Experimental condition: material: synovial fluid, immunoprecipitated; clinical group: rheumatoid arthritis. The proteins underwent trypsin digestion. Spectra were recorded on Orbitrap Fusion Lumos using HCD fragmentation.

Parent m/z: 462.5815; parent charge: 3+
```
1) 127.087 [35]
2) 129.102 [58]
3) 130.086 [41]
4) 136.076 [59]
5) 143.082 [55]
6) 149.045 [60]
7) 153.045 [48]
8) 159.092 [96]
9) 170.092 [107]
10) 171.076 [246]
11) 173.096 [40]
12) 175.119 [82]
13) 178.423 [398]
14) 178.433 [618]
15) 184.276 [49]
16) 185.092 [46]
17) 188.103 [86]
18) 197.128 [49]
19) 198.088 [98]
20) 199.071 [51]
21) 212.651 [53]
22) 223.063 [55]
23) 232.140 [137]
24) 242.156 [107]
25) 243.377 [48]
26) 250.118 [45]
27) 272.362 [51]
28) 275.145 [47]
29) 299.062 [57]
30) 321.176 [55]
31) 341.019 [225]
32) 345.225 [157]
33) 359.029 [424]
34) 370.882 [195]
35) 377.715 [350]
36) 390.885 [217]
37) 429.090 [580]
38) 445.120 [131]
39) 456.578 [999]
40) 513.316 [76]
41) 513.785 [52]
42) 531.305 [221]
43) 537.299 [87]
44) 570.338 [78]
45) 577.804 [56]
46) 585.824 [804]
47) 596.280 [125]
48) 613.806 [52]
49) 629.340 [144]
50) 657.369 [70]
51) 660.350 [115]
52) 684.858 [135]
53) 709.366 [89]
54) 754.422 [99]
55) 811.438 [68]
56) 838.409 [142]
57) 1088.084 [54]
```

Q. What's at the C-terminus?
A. It is arginine (R).

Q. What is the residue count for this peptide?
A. Peptide length = 12 residues.

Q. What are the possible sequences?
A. QSPSRGLEWLGR
Conf.: confident

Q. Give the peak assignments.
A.
- p-H2O+++, 456.578
- y10++, 585.824
- y4, 531.305
- y10+++, 390.885
- y3, 345.225
- y11++, 629.340
- b8-NH3, 838.409
- y2, 232.140
- b6-NH3, 596.280
- y5, 660.350
- b2-H2O, 198.088
- Imm-W, 159.092
- b7-NH3, 709.366
- y9++, 537.299
- a2, 188.103
- y1, 175.119
- b10++, 577.804
- b2-NH3, 199.071
- internal-SP, 185.092